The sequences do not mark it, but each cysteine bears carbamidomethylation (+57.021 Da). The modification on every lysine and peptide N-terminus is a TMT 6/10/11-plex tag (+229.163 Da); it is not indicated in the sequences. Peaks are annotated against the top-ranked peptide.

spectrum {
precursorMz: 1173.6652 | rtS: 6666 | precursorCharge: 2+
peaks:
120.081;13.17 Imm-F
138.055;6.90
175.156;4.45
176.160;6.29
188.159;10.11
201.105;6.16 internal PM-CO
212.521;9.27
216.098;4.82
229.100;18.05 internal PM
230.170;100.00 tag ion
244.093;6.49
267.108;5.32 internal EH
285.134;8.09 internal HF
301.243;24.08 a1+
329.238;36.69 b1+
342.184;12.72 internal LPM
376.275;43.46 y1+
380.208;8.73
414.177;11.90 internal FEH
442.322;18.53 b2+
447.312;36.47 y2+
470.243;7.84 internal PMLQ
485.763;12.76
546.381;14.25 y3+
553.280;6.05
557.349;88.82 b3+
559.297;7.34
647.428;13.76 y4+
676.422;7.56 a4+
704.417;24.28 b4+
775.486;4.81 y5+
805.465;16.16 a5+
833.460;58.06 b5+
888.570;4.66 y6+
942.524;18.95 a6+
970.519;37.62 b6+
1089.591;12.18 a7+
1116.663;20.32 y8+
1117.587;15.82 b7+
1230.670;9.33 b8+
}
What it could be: {"VLDFEHFLPMLQTVAK": "near certain"}
Mods: only the fixed ones
Precursor mass error: -2.8 ppm
Share of listed intensity explained: 89%
Bonds covered: 14 of 15
Protein: Myosin light polypeptide 6 (Myl6, Q60605)
Location: 64-79
Residues the ladder does not order: P9-M10

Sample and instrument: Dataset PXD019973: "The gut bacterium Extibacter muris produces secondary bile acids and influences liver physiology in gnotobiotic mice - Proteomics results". The sample was prepared from Mus musculus. Peptides were generated by digestion with trypsin. The instrument used was Q Exactive HF.